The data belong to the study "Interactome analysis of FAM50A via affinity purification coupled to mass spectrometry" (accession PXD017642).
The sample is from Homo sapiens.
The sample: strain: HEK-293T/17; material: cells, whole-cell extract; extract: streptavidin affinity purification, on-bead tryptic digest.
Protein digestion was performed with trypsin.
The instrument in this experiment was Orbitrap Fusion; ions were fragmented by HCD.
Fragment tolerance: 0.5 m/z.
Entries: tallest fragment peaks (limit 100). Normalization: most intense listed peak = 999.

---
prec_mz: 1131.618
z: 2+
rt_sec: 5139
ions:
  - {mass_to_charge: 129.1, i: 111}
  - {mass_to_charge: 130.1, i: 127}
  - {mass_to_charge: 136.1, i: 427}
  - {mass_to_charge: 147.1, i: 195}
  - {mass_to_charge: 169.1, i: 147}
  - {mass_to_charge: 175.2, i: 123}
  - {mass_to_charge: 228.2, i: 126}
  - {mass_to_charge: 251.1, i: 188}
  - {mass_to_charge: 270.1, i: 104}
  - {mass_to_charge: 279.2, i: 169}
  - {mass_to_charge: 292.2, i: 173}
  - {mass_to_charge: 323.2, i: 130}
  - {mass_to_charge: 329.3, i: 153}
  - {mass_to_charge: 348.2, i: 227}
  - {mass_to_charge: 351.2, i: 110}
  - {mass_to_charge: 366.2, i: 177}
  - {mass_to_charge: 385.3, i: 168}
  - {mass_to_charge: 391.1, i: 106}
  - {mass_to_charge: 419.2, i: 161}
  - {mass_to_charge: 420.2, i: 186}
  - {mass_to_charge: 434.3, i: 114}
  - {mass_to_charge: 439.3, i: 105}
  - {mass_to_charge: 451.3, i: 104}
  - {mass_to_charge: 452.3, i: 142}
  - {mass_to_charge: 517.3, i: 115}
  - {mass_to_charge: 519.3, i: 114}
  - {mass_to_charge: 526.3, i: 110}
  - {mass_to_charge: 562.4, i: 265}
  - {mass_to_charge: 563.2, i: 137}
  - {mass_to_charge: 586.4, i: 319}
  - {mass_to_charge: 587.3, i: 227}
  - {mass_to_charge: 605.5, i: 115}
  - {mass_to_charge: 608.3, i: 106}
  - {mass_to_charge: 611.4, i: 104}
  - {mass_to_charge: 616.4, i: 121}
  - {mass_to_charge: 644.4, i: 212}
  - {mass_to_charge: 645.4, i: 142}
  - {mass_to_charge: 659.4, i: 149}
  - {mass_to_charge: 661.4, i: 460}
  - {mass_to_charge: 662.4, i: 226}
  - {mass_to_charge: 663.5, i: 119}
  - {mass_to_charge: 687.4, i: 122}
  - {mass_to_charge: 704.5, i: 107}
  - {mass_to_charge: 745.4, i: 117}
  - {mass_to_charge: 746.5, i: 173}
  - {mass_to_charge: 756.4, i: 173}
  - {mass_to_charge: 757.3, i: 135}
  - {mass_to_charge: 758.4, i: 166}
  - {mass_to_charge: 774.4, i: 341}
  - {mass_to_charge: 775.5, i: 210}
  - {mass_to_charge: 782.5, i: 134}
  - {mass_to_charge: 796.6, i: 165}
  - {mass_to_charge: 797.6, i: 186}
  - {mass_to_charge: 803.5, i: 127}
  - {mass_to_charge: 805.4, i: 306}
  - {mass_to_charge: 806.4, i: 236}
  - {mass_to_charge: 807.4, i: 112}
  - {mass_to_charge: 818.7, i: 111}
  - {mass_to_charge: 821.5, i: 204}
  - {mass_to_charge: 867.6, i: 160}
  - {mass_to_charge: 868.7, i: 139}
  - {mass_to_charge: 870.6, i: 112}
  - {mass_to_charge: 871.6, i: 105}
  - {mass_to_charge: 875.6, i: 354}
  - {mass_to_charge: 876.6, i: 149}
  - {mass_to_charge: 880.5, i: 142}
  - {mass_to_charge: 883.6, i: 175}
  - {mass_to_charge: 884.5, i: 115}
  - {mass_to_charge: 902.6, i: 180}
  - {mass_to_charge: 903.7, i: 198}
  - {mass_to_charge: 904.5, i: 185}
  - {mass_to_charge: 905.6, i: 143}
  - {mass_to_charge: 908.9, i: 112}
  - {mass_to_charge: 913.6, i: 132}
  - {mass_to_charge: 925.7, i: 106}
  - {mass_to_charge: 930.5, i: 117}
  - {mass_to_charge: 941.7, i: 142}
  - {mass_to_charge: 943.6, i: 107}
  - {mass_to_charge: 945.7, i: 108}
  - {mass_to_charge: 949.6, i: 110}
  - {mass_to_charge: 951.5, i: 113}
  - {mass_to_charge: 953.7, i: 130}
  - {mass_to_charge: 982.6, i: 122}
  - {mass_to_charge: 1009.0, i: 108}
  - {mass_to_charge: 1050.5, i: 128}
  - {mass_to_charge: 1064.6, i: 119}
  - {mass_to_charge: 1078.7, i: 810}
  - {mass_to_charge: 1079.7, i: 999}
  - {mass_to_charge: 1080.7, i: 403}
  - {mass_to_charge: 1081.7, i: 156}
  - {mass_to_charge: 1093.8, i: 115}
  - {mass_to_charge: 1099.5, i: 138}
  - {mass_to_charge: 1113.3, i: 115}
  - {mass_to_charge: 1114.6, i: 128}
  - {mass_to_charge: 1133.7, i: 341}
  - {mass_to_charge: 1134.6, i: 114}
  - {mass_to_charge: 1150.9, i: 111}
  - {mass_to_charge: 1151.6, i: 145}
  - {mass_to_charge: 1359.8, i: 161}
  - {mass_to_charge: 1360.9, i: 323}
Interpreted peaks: 175.2 -> y1, 586.4 -> y6, 796.6 -> y8, 925.7 -> y9, 982.6 -> y10, 1079.7 -> y11, 1360.9 -> y14, 434.3 -> b4, 562.4 -> b5, 661.4 -> b6, 774.4 -> b7, 902.6 -> b8, 644.4 -> b6-NH3, 746.5 -> a7, 136.1 -> imm(Y), 662.4 -> b6+i, 775.5 -> b7+i, 1080.7 -> y11+i
Ranking:
  AAYQQVIQPALPGQ[Deamidated]PLPGASVR (0.80)
Precursor neutral mass: 2261.221 Da